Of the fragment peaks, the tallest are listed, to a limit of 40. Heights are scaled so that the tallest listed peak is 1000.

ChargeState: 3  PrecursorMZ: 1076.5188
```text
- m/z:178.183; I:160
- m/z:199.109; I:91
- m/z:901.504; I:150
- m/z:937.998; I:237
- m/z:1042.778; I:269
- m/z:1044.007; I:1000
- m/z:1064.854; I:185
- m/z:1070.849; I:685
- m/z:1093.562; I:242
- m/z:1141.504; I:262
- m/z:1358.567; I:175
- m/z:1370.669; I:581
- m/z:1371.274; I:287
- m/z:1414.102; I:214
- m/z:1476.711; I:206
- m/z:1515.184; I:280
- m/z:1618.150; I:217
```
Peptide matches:
1. TPSDSPTNNQVPDRELGTNSSETANDVILR	60%
Annotated peaks:
```text
- m/z:178.183; I:160; ion:?
- m/z:199.109; I:91; ion:b2+
- m/z:901.504; I:150; ion:y8+
- m/z:937.998; I:237; ion:y17++
- m/z:1042.778; I:269; ion:?
- m/z:1044.007; I:1000; ion:y19++
- m/z:1064.854; I:185; ion:?
- m/z:1070.849; I:685; ion:precursor-NH3+++
- m/z:1093.562; I:242; ion:y20++
- m/z:1141.504; I:262; ion:b11+
- m/z:1358.567; I:175; ion:?
- m/z:1370.669; I:581; ion:y25++
- m/z:1371.274; I:287; ion:?
- m/z:1414.102; I:214; ion:b27++
- m/z:1476.711; I:206; ion:y14+
- m/z:1515.184; I:280; ion:y28++
- m/z:1618.150; I:217; ion:?
```

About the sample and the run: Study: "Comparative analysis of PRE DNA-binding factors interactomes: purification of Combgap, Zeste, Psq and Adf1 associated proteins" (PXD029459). This sample is of Drosophila melanogaster origin. Experimental condition: strain: S2 cells; material: nuclear extract; extract: immunoprecipitation eluate. The proteins underwent trypsin digestion. The experiment used Orbitrap Fusion Lumos as its mass spectrometer.